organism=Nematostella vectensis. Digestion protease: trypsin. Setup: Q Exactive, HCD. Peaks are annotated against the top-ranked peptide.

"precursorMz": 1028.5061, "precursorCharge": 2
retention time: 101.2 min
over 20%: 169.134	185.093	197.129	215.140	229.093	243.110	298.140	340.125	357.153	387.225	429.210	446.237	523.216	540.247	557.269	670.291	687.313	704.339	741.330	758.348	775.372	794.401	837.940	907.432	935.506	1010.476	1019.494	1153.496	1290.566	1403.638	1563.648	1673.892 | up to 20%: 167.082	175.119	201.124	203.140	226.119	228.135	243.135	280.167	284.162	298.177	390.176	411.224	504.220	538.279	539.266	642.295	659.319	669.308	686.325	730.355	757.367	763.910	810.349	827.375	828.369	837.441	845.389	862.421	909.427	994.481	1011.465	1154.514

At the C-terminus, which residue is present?
R, that is, arginine.

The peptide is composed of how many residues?
Its length is 17 residues.

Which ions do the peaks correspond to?
175.12 y1 +R, 794.40 y6, 909.43 y7 +D, 1153.50 y9 +ED, 1290.57 y10 +H, 1403.64 y11 +L, 907.43 y15++, 243.14 b2 +EI, 411.22 b4 +PA, 504.22 y8-NH3++, 687.31 b12-NH3++, 215.14 a2, 1019.49 parent-H2O++, 298.14 int. PAE

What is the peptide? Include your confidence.
EIPAEILHEDDQC(cam)LAFR
ID confidence: 98%